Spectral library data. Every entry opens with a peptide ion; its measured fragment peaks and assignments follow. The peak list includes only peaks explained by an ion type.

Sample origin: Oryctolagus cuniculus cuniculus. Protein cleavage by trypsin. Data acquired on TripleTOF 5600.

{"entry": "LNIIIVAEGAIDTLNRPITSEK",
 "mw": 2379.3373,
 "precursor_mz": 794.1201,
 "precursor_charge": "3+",
 "mz": [129.102,199.181,200.141,211.110,213.159,227.175,228.133,258.107,258.144,341.219,363.191,446.222,454.295,464.244,674.369,830.471,857.956,907.487,927.502,944.518,1140.642,1158.640,1256.663,1273.664,1386.758,1457.799],
 "intensity": [8,19,21,15,14,23,100,26,9,51,6,7,7,6,14,6,11,10,7,15,6,20,7,30,21,6],
 "ann": ["y1-H2O","int(II-CO)","a2","b2-NH3","int(IV)","int(II)","b2","int(AEG)","y2-H2O","b3","y3","y4-H2O","b4","y4","y6","y7","y16^2+","y17^2+","y8-NH3","y8","y10-H2O","y10","y11-NH3","y11","y12","y13"]}
How sure: 99%